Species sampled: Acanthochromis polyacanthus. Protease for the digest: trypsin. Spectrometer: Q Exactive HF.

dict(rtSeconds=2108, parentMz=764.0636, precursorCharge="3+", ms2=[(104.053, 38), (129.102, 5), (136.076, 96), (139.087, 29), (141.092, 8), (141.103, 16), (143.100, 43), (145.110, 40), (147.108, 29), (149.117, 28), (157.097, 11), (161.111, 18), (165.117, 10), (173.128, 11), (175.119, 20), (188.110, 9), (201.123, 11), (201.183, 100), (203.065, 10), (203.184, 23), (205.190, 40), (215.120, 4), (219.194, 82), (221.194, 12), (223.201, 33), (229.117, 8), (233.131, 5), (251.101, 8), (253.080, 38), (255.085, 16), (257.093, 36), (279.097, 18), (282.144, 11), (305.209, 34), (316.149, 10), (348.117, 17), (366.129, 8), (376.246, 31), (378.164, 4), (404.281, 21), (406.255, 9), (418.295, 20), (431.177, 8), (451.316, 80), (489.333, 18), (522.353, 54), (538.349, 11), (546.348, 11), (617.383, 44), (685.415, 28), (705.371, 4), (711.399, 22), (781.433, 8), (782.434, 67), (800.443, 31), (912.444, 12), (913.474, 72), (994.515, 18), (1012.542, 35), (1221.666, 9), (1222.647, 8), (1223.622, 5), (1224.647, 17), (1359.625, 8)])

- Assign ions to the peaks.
  y1 +K(+304.21) = 451.316; y2 +A = 522.353; y3 +Y = 685.415; y4 +D = 800.443; b1 +(+304.21)-T = 406.255; b4 +TGF = 711.399; b5 +A = 782.434; b6 +M = 913.474; b7 +V = 1012.542; int DSL = 316.149; int YDS-H2O = 348.117; int YDS = 366.129; int VYD = 378.164; int DSLD = 431.177; immonium M = 104.053; immonium Y = 136.076; whole tag = 305.209

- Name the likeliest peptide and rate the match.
  (+304.21)-TTGFAMVYDSLDYAK(+304.21)
Assignment confidence: secure, 99%